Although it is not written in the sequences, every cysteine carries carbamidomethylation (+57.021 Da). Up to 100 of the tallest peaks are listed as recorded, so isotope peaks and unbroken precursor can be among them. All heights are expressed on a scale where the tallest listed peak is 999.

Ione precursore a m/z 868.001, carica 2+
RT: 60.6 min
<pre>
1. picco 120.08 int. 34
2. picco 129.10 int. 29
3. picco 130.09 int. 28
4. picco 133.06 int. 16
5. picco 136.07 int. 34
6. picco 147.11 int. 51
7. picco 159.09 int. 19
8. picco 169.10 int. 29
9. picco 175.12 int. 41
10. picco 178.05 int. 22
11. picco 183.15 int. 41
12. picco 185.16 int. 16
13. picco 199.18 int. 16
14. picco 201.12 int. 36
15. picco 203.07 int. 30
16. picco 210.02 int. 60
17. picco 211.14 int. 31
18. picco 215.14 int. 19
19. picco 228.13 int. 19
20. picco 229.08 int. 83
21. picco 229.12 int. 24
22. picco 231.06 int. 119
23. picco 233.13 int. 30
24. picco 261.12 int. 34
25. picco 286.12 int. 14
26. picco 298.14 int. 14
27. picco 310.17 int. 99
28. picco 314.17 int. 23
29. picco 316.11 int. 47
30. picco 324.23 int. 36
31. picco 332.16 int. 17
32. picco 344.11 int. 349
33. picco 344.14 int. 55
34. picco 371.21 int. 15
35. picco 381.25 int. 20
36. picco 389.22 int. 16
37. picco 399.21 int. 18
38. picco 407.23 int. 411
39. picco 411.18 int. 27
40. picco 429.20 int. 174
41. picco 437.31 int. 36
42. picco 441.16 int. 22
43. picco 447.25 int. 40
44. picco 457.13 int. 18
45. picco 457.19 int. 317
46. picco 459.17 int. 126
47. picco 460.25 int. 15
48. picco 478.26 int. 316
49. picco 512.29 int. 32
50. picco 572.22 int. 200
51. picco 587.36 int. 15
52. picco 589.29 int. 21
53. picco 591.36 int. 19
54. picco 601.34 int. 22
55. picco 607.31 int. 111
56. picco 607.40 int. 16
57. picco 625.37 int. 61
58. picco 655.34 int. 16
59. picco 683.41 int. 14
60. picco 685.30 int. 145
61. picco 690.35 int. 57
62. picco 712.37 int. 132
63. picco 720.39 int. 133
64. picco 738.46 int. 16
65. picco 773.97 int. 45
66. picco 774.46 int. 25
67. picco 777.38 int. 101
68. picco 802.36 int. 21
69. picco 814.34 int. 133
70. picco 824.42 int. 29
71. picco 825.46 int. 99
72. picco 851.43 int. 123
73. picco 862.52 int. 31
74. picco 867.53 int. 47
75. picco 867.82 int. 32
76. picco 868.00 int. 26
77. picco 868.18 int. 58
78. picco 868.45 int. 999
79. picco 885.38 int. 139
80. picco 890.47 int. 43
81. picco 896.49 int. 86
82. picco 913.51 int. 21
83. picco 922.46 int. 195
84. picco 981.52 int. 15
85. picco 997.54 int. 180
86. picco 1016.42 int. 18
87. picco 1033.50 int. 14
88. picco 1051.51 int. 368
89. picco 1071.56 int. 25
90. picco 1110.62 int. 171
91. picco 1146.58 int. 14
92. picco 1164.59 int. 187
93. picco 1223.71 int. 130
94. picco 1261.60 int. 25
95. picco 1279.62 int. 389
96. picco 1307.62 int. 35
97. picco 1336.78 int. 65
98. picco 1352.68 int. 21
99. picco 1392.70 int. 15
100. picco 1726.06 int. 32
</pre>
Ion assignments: y1 = 175.12, b3 = 286.12, a4 = 371.21, b4 = 399.21, b5 = 512.29, b6 = 625.37, y5 = 655.34, y6 = 712.37, b7 = 738.46, y14(2+) = 773.97, y7 = 825.46, prec(2+) = 868.00, y8 = 896.49, y9 = 997.54, y10 = 1110.62, y11 = 1223.71, y12 = 1336.78
Rank 1: GMPILLLTALGTIEHR
P(correct): 0.99
Alternative assignments: none
Mods: none; Explained intensity: 14%; Bond coverage: 11 of 15; Observed mass: 1733.987 Da

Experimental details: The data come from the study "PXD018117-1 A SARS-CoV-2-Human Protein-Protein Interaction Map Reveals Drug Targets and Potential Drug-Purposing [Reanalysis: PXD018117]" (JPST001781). The digesting enzyme was trypsin. Note that the instrument was Q Exactive Plus.